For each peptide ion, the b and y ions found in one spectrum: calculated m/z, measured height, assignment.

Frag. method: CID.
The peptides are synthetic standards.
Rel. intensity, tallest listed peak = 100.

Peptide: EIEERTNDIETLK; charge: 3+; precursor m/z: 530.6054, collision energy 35
147.113, 1 y1
181.126, 1 y3++
243.134, 5 b2
245.647, 1 y4++
260.197, 2 y2
302.189, 6 y5++
359.703, 10 y6++
361.245, 17 y3
372.177, 5 b3
379.688, 1 b6++
416.724, 11 y7++
436.709, 3 b7++
467.248, 11 y8++
490.287, 74 y4
494.223, 3 b8++
501.219, 6 b4
545.299, 58 y9++
603.371, 36 y5
609.820, 100 y10++
615.286, 1 b10++
657.320, 7 b5
665.810, 25 b11++
674.341, 77 y11++
718.398, 41 y6
722.352, 4 b12++
730.883, 1 y12++
758.368, 1 b6
832.441, 13 y7
933.489, 2 y8
1218.632, 1 y10

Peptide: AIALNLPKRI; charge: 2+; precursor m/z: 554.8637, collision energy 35
185.128, 13 b2
256.166, 23 b3
288.203, 7 y2
313.721, 1 y5++
369.250, 6 b4
370.742, 9 y6++
416.298, 2 y3
427.285, 31 y7++
462.803, 100 y8++
483.293, 12 b5
489.316, 16 b9++
513.351, 71 y4
519.345, 9 y9++
596.377, 10 b6
626.435, 22 y5
693.429, 1 b7
740.478, 49 y6
821.524, 1 b8
853.562, 13 y7
924.599, 22 y8
977.625, 1 b9
1037.683, 1 y9

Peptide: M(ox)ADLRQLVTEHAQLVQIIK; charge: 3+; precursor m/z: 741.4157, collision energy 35
219.080, 1 b2
251.173, 1 y4++
260.197, 6 y2
302.150, 2 b5++
334.107, 7 b3
357.250, 6 y6++
366.179, 1 b6++
373.281, 4 y3
421.279, 4 y7++
447.191, 3 b4
472.255, 4 b8++
501.340, 13 y4
522.779, 8 b9++
525.327, 31 y9++
587.300, 6 b10++
589.848, 7 y10++
600.408, 19 y5
603.292, 22 b5
640.372, 18 y11++
655.830, 45 b11++
689.906, 17 y12++
691.348, 45 b12++
713.492, 85 y6
746.448, 4 y13++
755.378, 21 b13++
810.478, 13 y14++
811.920, 39 b14++
841.551, 35 y7
844.435, 18 b7
861.454, 27 b15++
888.528, 9 y15++
912.588, 43 y8
925.483, 100 b16++
943.503, 27 b8
945.070, 19 y16++
982.025, 51 b17++
1002.584, 11 y17++
1038.102, 8 y18++
1038.567, 43 b18++
1044.551, 10 b9
1049.647, 24 y9
1173.593, 27 b10
1178.689, 2 y10
1279.737, 5 y11
1310.652, 2 b11
1381.689, 1 b12
1509.748, 1 b13

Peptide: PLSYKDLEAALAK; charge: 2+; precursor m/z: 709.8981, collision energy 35
211.144, 6 b2
218.150, 8 y2
298.176, 18 b3
331.234, 15 y3
352.684, 1 b6++
358.221, 1 y7++
402.271, 10 y4
409.226, 1 b7++
461.239, 10 b4
473.308, 29 y5
479.782, 12 y9++
509.266, 7 b9++
544.785, 15 b10++
561.314, 6 y10++
589.334, 20 b5
601.327, 13 b11++
602.351, 17 y6
604.830, 100 y11++
636.845, 5 b12++
661.372, 35 y12++
704.361, 1 b6
715.435, 11 y7
817.445, 10 b7
830.462, 79 y8
946.488, 25 b8
958.557, 54 y9
1017.525, 10 b9
1088.562, 18 b10
1121.620, 27 y10
1201.646, 34 b11
1208.652, 50 y11
1272.683, 22 b12
1321.736, 3 y12

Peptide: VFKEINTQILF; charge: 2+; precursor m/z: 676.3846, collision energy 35
247.144, 4 b2
279.170, 39 y2
366.208, 1 b6++
375.239, 9 b3
392.254, 8 y3
480.761, 4 b8++
504.282, 7 b4
520.313, 25 y4
537.303, 52 b9++
553.316, 6 y9++
593.845, 79 b10++
617.366, 67 b5
621.361, 23 y5
626.850, 4 y10++
731.409, 26 b6
735.404, 30 y6
832.456, 22 b7
848.488, 4 y7
960.515, 26 b8
977.530, 16 y8
1073.599, 100 b9
1105.625, 13 y9
1186.683, 12 b10
1252.694, 1 y10

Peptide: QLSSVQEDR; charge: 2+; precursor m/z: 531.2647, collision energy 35
175.119, 4 y1
242.150, 11 b2
274.127, 1 y4++
290.146, 18 y2
323.661, 1 y5++
329.182, 2 b3
367.177, 2 y6++
410.693, 22 y7++
416.214, 1 b4
419.188, 40 y3
467.235, 1 y8++
515.282, 3 b5
547.247, 100 y4
643.341, 1 b6
646.315, 21 y5
733.348, 18 y6
772.384, 2 b7
820.380, 48 y7
887.411, 1 b8
933.464, 1 y8

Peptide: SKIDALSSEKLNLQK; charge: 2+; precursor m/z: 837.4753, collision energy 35
275.171, 5 y2
329.218, 10 b3
358.203, 1 b7++
388.255, 6 y3
436.764, 2 y7++
444.245, 24 b4
466.240, 1 b9++
480.280, 3 y8++
502.298, 19 y4
515.282, 20 b5
523.796, 5 y9++
530.288, 1 b10++
580.338, 6 y10++
615.382, 27 y5
615.856, 27 y11++
628.366, 46 b6
643.851, 9 b12++
673.370, 18 y12++
700.393, 10 b13++
715.398, 25 b7
729.912, 60 y13++
743.477, 26 y6
764.422, 29 b14++
793.959, 12 y14++
802.430, 16 b8
872.520, 15 y7
931.473, 22 b9
959.552, 40 y8
1046.584, 100 y9
1059.568, 12 b10
1159.668, 46 y10
1172.652, 22 b11
1230.705, 39 y11
1286.695, 19 b12
1345.732, 28 y12
1399.779, 27 b13
1458.816, 7 y13
1527.838, 7 b14
1586.911, 1 y14

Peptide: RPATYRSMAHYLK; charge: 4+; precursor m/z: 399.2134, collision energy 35
127.584, 1 b2++
147.113, 11 y1
163.103, 1 b3++
187.445, 1 y4+++
211.124, 1 y5+++
212.134, 2 y3++
249.142, 6 b6+++
254.161, 4 b2
260.197, 8 y2
278.152, 1 b7+++
280.663, 14 y4++
283.814, 1 y7+++
295.158, 4 b5++
316.182, 2 y5++
321.832, 1 b8+++
325.198, 5 b3
335.848, 1 y8+++
345.512, 1 b9+++
373.209, 5 b6++
390.203, 20 y9+++
391.198, 44 b10+++
416.725, 8 b7++
423.260, 39 y3
425.218, 4 y7++
426.246, 4 b4
445.552, 33 b11+++
447.564, 3 y11+++
479.915, 17 y12+++
482.245, 27 b8++
483.247, 19 b12+++
503.269, 1 y8++
517.764, 81 b9++
560.319, 10 y4
584.800, 4 y9++
586.293, 100 b10++
589.309, 2 b5
631.356, 3 y5
635.324, 3 y10++
667.825, 23 b11++
670.843, 4 y11++
719.369, 8 y12++
724.367, 1 b12++
745.410, 1 b6
762.397, 1 y6
832.442, 1 b7
849.429, 1 y7
963.483, 1 b8
1005.530, 1 y8
1034.520, 1 b9

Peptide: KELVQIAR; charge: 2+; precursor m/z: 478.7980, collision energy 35
175.119, 7 y1
244.153, 1 y4++
246.156, 3 y2
258.145, 6 b2
293.687, 1 y5++
350.229, 1 y6++
356.224, 1 b6++
359.240, 7 y3
371.229, 5 b3
414.751, 2 y7++
470.297, 100 b4
487.299, 18 y4
586.367, 21 y5
598.356, 4 b5
699.451, 53 y6
711.440, 2 b6
782.477, 5 b7
828.494, 59 y7

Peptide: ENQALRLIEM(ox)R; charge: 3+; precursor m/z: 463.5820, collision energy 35
161.581, 1 y2++
175.119, 1 y1
226.102, 7 y3++
244.093, 1 b2
282.644, 3 y4++
322.154, 6 y2
339.186, 8 y5++
356.690, 2 b6++
372.151, 2 b3
413.233, 3 b7++
417.237, 100 y6++
443.188, 1 b4
451.197, 89 y3
469.775, 2 b8++
473.779, 67 y7++
509.297, 42 y8++
534.296, 2 b9++
556.273, 1 b5
564.281, 29 y4
573.327, 21 y9++
630.348, 2 y10++
677.365, 11 y5
712.374, 1 b6
825.458, 1 b7
938.542, 1 b8

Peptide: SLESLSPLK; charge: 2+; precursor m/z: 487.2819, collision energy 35
147.113, 1 y1
201.123, 34 b2
260.197, 1 y2
330.166, 13 b3
357.250, 14 y3
387.224, 6 y7++
417.198, 5 b4
443.766, 1 y8++
444.282, 39 y4
530.282, 13 b5
557.366, 9 y5
617.314, 6 b6
644.398, 37 y6
714.367, 1 b7
773.440, 100 y7
827.451, 4 b8
886.524, 1 y8

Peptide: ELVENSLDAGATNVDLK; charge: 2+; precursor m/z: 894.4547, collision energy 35
260.197, 3 y2
342.202, 3 b3
375.224, 18 y3
409.224, 1 y8++
471.245, 4 b4
474.292, 9 y4
502.256, 1 y10++
585.288, 5 b5
588.335, 22 y5
602.314, 1 y12++
659.336, 1 y13++
672.320, 6 b6
689.383, 49 y6
723.857, 12 y14++
760.420, 23 y7
773.391, 14 y15++
785.404, 8 b7
817.441, 100 y8
829.933, 2 y16++
888.479, 11 y9
900.431, 2 b8
971.468, 20 b9
1003.505, 82 y10
1028.490, 6 b10
1099.527, 16 b11
1116.589, 31 y11
1200.574, 7 b12
1203.622, 30 y12
1314.617, 5 b13
1317.664, 29 y13
1413.686, 19 b14
1446.707, 20 y14
1528.713, 13 b15
1545.776, 2 y15
1641.797, 11 b16

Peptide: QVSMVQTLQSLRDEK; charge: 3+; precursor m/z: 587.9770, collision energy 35
228.134, 4 b2
274.145, 1 y4++
276.155, 9 y2
315.166, 1 b3
330.687, 1 y5++
374.203, 6 y6++
391.182, 1 y3
438.233, 6 y7++
446.207, 3 b4
494.775, 3 y8++
545.275, 29 b5
545.299, 29 y9++
547.283, 1 y4
609.328, 81 y10++
658.862, 100 y11++
673.334, 1 b6
686.374, 7 b12++
724.382, 16 y12++
743.888, 39 b13++
747.400, 1 y6
767.898, 89 y13++
774.381, 2 b7
808.409, 6 b14++
875.458, 4 y7
887.466, 1 b8
988.542, 1 y8
1089.590, 1 y9

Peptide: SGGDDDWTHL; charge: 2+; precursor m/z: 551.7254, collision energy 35
202.082, 15 b3
269.161, 34 y2
317.109, 40 b4
336.161, 1 y5++
370.208, 58 y3
393.674, 2 y6++
432.136, 37 b5
451.188, 4 y7++
479.699, 34 y8++
486.178, 32 b9++
508.209, 40 y9++
556.288, 17 y4
671.315, 82 y5
733.242, 17 b7
786.342, 100 y6
834.290, 9 b8
901.369, 36 y7
958.390, 86 y8
971.349, 8 b9
1015.412, 11 y9